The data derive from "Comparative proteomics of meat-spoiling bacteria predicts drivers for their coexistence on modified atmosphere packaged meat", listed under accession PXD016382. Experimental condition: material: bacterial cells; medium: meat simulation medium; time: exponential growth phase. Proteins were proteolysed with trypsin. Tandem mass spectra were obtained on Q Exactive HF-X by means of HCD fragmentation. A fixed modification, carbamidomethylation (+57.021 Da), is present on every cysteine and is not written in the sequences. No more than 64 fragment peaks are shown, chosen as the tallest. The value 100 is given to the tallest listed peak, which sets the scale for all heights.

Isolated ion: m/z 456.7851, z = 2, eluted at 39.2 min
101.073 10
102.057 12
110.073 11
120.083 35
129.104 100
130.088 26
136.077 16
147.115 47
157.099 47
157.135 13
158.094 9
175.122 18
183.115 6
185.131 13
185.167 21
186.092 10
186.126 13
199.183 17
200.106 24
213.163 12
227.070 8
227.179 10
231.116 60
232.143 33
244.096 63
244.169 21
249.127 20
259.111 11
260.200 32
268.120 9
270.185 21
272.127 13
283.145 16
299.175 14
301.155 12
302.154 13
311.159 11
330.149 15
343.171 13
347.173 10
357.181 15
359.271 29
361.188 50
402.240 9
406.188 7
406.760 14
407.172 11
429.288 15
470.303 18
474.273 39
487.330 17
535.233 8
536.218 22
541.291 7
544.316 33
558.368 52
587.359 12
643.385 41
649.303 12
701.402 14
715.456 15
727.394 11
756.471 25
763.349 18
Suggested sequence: (+43.01)-ILVDGKPK (90%)
Precursor mass error: +12.7 ppm
Cleavages seen: 6 of 7
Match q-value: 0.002
Observed mass: 911.556 Da
Identified fragments: 147.115 (y1); 244.169 (y2); 429.288 (y4); 544.316 (y5); 643.385 (y6); 756.471 (y7); 157.099 (b1); 270.185 (b2); 130.088 (y1-NH3); 129.104 (a1); 272.127 (int. VDG); 301.155 (int. DGK)